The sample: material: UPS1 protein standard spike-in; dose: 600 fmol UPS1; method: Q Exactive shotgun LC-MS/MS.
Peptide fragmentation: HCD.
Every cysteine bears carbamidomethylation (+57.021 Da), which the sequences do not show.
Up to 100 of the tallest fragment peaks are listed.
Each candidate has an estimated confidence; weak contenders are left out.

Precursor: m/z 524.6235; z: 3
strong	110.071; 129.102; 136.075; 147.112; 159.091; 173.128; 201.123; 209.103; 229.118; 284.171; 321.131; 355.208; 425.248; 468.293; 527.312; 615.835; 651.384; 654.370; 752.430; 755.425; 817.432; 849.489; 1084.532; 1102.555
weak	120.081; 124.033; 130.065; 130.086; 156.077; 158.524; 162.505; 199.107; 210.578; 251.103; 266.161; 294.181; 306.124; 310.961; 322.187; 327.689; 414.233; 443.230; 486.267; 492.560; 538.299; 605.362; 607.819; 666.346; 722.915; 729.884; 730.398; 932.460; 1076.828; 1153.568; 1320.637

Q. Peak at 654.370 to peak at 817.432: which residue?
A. The gap is 163.062, which matches tyrosine (Y), residue mass 163.063.

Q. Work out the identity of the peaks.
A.
* 147.112 = y1
* 284.171 = y2
* 355.208 = y3
* 468.293 = y4
* 654.370 = y5
* 327.689 = y5^2+
* 817.432 = y6
* 932.460 = y7
* 1102.555 = y9
* 615.835 = y10^2+
* 729.884 = y12^2+
* 229.118 = b2
* 527.312 = b5
* 755.425 = b7
* 129.102 = y1-H2O
* 130.086 = y1-NH3
* 266.161 = y2-H2O
* 201.123 = a2
* 209.103 = int. AH
* 322.187 = int. LAH
* 414.233 = int. DIKG
* 110.071 = imm H
* 136.075 = imm Y
* 159.091 = imm W

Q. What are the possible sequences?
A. LDIKGIDYWLAHK
Probability correct: 0.99
Other candidates: none